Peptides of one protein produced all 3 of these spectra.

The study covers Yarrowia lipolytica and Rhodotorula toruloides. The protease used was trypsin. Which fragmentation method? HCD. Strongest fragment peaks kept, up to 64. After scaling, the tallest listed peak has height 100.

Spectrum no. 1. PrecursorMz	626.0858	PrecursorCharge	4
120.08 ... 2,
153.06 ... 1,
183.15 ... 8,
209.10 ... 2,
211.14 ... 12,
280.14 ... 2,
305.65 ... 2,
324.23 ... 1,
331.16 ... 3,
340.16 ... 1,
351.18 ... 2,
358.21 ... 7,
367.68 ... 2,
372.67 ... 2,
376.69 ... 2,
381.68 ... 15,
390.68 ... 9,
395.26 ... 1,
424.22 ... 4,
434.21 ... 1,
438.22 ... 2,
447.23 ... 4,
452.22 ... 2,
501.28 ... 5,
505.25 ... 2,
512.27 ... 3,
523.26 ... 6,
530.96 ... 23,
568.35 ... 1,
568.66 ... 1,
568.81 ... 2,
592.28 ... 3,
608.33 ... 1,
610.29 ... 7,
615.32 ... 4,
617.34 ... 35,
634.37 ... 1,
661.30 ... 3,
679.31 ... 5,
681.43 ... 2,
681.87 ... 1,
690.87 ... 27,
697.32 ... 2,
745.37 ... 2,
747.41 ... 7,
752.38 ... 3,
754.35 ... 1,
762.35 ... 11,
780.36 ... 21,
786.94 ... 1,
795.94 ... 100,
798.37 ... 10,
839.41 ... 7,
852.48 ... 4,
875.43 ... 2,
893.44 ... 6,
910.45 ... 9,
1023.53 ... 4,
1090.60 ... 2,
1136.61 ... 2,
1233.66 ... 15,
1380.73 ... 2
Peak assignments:
mz,ion
501.28,y4
615.32,y5
752.38,y6
376.69,y6 2+
839.41,y7
910.45,y8
1023.53,y9
512.27,y9 2+
1136.61,y10
568.81,y10 2+
1233.66,y11
617.34,y11 2+
1380.73,y12
690.87,y12 2+
747.41,y13 2+
795.94,y14 2+
530.96,y14 3+
852.48,y15 2+
568.66,y15 3+
209.10,b2
280.14,b3
351.18,b4
452.22,b5
523.26,b6
610.29,b7
305.65,b7 2+
697.32,b8
798.37,b9
608.33,y11-H2O 2+
681.87,y12-H2O 2+
786.94,y14-H2O 2+
434.21,b5-H2O
505.25,b6-H2O
592.28,b7-H2O
679.31,b8-H2O
340.16,b8-H2O 2+
780.36,b9-H2O
390.68,b9-H2O 2+
893.44,b10-H2O
447.23,b10-H2O 2+
183.15,int. LP-CO
211.14,int. LP
324.23,int. LPL
358.21,int. PLF
395.26,int. PLLA
568.35,int. PLFPL
681.43,int. PLFPLL
120.08,imm(F)
Peptide matches:
- AHAATASSTLPLFPLLASHNPQTR [very high, 99%]

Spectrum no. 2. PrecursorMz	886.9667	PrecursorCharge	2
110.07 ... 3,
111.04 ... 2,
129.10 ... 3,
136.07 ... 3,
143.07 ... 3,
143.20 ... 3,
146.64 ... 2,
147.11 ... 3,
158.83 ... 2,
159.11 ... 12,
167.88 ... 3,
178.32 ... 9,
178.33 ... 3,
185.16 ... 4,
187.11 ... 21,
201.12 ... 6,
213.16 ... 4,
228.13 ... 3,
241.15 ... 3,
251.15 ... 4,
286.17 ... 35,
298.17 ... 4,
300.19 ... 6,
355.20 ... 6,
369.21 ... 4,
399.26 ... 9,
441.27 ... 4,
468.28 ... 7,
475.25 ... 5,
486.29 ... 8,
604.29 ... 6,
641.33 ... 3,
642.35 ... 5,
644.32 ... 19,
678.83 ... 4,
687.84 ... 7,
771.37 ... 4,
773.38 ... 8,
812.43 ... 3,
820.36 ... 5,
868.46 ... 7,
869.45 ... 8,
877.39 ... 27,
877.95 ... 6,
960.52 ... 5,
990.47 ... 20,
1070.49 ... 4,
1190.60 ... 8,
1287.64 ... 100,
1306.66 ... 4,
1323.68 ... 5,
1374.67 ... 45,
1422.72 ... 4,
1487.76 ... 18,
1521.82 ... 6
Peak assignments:
mz,ion
147.11,y1
475.25,y5
604.29,y6
820.36,y8
877.39,y9
990.47,y10
1190.60,y12
1287.64,y13
644.32,y13 2+
1374.67,y14
687.84,y14 2+
1487.76,y15
187.11,b2
286.17,b3
399.26,b4
486.29,b5
129.10,y1-H2O
201.12,y2-NH3
678.83,y14-H2O 2+
468.28,b5-H2O
159.11,a2
877.95,prec-H2O 2+
185.16,int. VL-CO
213.16,int. VL
298.17,int. LSP
300.19,int. VLS
Peptide matches:
- SVVLSPSLLGSEEGAEAK [very high, 99%]

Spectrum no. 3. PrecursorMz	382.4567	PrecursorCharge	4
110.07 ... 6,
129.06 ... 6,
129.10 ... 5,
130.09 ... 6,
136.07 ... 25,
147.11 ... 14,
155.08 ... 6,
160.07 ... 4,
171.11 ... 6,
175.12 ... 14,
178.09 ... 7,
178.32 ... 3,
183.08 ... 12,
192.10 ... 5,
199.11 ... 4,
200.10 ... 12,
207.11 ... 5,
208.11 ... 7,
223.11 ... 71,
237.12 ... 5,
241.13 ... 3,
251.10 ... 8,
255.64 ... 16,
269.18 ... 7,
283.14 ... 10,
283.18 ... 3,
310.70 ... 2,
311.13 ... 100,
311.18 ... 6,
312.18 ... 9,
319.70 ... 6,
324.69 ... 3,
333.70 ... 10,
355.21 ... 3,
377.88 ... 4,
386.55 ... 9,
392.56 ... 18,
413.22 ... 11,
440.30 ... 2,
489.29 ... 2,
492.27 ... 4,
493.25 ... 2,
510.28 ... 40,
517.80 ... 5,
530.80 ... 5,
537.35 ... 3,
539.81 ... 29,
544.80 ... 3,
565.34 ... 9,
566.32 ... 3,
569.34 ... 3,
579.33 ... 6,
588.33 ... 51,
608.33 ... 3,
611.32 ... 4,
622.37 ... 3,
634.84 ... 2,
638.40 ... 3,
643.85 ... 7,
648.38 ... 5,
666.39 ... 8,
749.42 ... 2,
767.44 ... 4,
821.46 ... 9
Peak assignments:
mz,ion
175.12,y1
312.18,y2
413.22,y3
510.28,y4
255.64,y4 2+
611.32,y5
821.46,y7
489.29,y8 2+
539.81,y9 2+
588.33,y10 2+
392.56,y10 3+
251.10,b2
608.33,b11 2+
492.27,y4-H2O
493.25,y4-NH3
530.80,y9-H2O 2+
579.33,y10-H2O 2+
223.11,a2
171.11,int. TP-CO
199.11,int. TP
355.21,int. PTR
565.34,int. PTRPL
666.39,int. PTRPLT
110.07,imm(H)
136.07,imm(Y)
Peptide matches:
- SYTPTRPLTPTHR [very high, 99%]

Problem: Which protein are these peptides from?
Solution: BY PROTMAP: gi|472587693|gb|EMS25189.1| DNA polymerase phi subunit [Rhodosporidium toruloides NP11] gi|647398750|emb|CDR42965.1| RHTO0S07e05952g1_1 [Rhodosporidium toruloides] (FGENESH: predicted gene_7.177, A0A0K3CL55, Rhodotorula toruloides).

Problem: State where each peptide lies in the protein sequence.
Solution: AHAATASSTLPLFPLLASHNPQTR (8-31), SVVLSPSLLGSEEGAEAK (471-488), SYTPTRPLTPTHR (547-559).

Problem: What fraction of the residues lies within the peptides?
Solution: Coverage: 55 of 1271 residues, 4%.